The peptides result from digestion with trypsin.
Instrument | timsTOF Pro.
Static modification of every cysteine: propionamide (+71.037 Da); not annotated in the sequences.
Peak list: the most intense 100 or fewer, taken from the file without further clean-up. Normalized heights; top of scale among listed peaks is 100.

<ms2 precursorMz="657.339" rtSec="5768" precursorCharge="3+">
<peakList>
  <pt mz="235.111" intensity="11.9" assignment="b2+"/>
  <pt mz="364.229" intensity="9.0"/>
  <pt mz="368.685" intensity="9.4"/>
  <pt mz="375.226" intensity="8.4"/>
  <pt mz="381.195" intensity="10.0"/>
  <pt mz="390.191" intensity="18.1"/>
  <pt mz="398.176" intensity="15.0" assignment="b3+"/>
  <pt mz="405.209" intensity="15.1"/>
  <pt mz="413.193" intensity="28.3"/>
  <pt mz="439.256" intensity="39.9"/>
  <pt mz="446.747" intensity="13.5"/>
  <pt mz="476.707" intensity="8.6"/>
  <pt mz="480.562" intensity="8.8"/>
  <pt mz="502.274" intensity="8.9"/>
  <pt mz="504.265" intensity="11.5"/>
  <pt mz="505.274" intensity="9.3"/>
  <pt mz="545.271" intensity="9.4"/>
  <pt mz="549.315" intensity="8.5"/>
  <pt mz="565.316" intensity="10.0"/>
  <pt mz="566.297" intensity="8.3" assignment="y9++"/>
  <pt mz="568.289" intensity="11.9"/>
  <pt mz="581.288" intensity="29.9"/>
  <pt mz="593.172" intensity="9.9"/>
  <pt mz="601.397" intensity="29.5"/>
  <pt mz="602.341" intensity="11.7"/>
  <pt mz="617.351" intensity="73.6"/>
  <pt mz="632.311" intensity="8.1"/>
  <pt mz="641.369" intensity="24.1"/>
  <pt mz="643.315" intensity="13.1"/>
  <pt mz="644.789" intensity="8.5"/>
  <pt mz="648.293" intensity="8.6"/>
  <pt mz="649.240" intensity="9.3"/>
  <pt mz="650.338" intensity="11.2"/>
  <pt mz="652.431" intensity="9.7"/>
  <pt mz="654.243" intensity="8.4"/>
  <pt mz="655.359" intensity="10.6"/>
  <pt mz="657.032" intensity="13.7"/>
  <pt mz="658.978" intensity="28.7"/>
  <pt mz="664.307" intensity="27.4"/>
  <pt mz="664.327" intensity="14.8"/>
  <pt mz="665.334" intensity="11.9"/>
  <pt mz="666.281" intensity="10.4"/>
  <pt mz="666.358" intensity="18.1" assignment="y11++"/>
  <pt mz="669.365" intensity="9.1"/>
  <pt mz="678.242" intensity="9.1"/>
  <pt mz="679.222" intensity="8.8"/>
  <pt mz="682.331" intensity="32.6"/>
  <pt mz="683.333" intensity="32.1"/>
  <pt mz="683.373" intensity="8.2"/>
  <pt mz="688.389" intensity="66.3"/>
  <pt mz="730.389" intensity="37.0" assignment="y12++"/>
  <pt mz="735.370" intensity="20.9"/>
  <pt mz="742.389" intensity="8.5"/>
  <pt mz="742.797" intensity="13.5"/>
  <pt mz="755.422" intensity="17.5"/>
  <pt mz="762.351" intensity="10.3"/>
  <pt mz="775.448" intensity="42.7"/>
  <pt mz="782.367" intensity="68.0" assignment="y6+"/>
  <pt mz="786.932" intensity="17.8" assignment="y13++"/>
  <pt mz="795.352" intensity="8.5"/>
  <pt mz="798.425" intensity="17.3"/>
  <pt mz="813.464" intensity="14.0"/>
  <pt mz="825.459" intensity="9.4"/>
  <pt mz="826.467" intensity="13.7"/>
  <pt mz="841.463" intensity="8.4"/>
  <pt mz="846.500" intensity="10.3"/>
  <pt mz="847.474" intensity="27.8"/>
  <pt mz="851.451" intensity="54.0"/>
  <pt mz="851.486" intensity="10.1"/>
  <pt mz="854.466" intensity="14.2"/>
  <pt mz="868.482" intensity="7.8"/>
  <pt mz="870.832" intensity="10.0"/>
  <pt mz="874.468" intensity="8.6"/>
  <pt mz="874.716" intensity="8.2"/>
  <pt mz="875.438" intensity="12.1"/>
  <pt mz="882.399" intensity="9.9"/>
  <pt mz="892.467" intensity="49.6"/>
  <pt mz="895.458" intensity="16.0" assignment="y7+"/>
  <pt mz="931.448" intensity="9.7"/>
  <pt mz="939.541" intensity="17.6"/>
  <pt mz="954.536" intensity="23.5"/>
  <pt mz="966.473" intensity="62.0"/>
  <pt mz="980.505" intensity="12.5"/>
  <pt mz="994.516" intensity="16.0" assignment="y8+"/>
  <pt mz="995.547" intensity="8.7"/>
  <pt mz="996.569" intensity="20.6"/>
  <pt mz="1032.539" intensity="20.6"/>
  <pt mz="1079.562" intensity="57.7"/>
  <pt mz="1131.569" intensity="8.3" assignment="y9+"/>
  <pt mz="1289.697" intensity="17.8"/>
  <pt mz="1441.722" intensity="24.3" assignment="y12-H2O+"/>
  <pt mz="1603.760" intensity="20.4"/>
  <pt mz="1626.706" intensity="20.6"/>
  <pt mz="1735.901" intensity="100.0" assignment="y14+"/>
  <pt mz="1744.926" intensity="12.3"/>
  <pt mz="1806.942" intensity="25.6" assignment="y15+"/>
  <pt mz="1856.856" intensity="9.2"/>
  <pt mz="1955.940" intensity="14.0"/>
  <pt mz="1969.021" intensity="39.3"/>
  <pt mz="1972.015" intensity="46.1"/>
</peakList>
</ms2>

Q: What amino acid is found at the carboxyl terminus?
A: That is lysine (K).

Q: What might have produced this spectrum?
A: YAYIQVTHVIPFFDEK, very strong

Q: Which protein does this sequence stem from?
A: Dedicator of cytokinesis protein 9 (DOCK9, Q9BZ29), residues 1863 to 1878.

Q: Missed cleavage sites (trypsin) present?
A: Missed cleavages: none.

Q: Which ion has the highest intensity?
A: Peak m/z 1735.901 -> y14+: the last 14 residues (YIQVTHVIPFFDEK), charge 1+.

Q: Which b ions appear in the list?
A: b2 and b3.